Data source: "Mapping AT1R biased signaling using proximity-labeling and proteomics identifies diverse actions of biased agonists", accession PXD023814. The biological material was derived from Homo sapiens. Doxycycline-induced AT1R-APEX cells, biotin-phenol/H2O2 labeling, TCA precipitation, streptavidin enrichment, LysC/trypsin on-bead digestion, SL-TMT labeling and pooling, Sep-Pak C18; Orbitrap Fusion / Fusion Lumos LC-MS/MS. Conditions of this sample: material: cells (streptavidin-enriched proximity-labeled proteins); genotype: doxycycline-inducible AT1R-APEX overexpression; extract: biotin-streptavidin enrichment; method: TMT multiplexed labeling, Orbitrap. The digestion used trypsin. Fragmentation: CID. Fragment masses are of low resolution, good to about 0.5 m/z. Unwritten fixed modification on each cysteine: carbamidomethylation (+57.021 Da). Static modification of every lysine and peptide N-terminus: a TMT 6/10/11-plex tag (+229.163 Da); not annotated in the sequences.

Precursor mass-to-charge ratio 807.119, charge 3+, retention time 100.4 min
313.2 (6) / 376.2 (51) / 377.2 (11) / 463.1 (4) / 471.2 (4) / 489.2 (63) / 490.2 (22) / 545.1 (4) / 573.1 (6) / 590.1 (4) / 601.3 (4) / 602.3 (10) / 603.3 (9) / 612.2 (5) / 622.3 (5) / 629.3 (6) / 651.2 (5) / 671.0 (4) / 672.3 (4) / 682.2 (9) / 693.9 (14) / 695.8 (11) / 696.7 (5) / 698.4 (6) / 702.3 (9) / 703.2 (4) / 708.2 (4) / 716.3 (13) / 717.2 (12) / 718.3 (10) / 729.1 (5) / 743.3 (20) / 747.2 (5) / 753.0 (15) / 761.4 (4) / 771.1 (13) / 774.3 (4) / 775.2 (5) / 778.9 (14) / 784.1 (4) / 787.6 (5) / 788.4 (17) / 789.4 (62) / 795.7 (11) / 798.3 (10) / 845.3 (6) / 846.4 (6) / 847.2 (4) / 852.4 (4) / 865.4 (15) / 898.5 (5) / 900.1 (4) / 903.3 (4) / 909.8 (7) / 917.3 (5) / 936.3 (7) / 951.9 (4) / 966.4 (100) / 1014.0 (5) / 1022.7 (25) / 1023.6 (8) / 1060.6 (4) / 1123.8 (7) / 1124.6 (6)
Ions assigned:
y1 +K: 376.2
y2 +L: 489.2
y3 +I: 602.3
y4 +N: 716.3
b4: 702.3
b10^2+: 695.8
b12^2+ +LA: 788.4
b13^2+ +E: 852.4
b15^2+ +NI: 966.4
b16^2+ +L: 1022.7
y4-18: 698.4
y6-18: 898.5
b11-18^2+: 743.3
b12-18^2+: 778.9
y1 13C: 377.2
y2 13C: 490.2
b4 13C: 703.2
Sequences that fit: {"MDILVTETEELAENILK": 0.90}
Mods: only the fixed ones
Elemental formula: C101[13C]8H185N21[15N]2O35S
Intensity explained: 52%
Protein's organism: Homo sapiens
Precursor neutral mass: 2418.335 Da
Residues whose order the peaks leave open: M1-L4, V5-E10, L11-A12